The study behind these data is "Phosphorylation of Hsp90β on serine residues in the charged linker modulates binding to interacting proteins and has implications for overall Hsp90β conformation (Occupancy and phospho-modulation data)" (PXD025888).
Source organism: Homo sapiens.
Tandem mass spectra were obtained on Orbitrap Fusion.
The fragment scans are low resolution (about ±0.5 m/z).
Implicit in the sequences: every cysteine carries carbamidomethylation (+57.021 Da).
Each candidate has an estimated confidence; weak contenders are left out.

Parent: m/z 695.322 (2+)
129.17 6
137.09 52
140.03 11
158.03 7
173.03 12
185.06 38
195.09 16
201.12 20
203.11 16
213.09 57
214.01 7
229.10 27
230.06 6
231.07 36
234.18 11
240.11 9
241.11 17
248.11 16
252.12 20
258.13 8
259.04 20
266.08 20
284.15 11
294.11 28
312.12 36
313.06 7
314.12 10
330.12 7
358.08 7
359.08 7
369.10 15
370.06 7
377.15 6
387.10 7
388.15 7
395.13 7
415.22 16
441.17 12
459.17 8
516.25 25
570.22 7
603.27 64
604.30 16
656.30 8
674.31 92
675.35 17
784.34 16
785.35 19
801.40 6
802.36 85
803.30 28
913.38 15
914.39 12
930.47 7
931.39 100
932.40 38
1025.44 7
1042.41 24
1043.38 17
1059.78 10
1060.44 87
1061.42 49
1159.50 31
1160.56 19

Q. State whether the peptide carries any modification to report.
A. Yes (a heavy SILAC label on R12).

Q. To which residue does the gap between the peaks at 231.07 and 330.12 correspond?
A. Difference 99.05, in line with valine (V) (residue mass 99.07).

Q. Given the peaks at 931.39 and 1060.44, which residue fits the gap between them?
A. That is a gap of 129.05, so it matches glutamate (E) (residue mass 129.04).

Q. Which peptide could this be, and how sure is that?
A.
#1 ETVEEQASTTER[Label:13C(6)15N(4)] 99%

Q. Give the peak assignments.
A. 185.06 = y1; 314.12 = y2; 415.22 = y3; 516.25 = y4; 603.27 = y5; 674.31 = y6; 802.36 = y7; 931.39 = y8; 1060.44 = y9; 1159.50 = y10; 231.07 = b2; 330.12 = b3; 459.17 = b4; 656.30 = y6-H2O; 784.34 = y7-H2O; 785.35 = y7-NH3; 913.38 = y8-H2O; 1042.41 = y9-H2O; 213.09 = b2-H2O; 312.12 = b3-H2O; 441.17 = b4-H2O; 570.22 = b5-H2O; 203.11 = a2; 604.30 = y5 M+1; 675.35 = y6 M+1; 803.30 = y7 M+1; 932.40 = y8 M+1; 1061.42 = y9 M+1; 1160.56 = y10 M+1

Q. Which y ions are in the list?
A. y1, y2, y3, y4, y5, y6, y7, y8, y9 and y10.